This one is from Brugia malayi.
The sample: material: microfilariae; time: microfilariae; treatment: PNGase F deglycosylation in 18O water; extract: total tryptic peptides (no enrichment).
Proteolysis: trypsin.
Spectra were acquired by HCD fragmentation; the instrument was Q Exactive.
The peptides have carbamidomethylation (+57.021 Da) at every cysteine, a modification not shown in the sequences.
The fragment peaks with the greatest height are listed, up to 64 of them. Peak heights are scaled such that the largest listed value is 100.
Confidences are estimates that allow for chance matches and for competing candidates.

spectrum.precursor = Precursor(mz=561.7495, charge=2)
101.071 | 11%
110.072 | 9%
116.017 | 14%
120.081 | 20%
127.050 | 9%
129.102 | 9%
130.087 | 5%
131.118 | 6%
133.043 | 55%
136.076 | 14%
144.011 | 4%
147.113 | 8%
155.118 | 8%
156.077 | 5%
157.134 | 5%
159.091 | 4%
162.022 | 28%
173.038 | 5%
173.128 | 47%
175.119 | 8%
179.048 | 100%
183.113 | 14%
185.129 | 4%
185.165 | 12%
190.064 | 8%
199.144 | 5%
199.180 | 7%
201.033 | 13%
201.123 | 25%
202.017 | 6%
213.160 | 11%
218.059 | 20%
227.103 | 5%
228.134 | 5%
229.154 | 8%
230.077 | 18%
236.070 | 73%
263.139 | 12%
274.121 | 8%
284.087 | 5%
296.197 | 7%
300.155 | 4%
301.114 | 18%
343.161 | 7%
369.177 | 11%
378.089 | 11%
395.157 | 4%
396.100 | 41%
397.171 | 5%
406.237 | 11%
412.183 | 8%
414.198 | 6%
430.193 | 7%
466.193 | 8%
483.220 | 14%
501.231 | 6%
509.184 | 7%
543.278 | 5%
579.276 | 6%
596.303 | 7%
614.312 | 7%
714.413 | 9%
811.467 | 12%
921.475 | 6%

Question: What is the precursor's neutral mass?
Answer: 1121.484 Da, where the mass equals 2 times (m/z − 1.00728).

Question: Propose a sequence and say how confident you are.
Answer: ISLNDALCGC, 99%

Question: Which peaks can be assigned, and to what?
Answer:
m/z 133.04: C(cam) immonium
m/z 173.13: a2
m/z 179.05: y1
m/z 183.11: b2-H2O
m/z 201.12: b2
m/z 218.06: y2-H2O
m/z 236.07: y2
m/z 296.20: b3-H2O
m/z 300.16: DAL internal
m/z 301.11: NDA internal
m/z 343.16: LND internal
m/z 378.09: y3-H2O
m/z 396.10: y3
m/z 414.20: LNDA internal
m/z 430.19: SLND internal
m/z 509.18: y4
m/z 543.28: b5
m/z 596.30: b6-H2O
m/z 614.31: b6

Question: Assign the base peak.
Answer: It is y1 at m/z 179.048: the last residue (C), charge 1+.

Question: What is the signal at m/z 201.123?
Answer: m/z 201.123, ion b2, the first 2 residues (IS), charge 1+.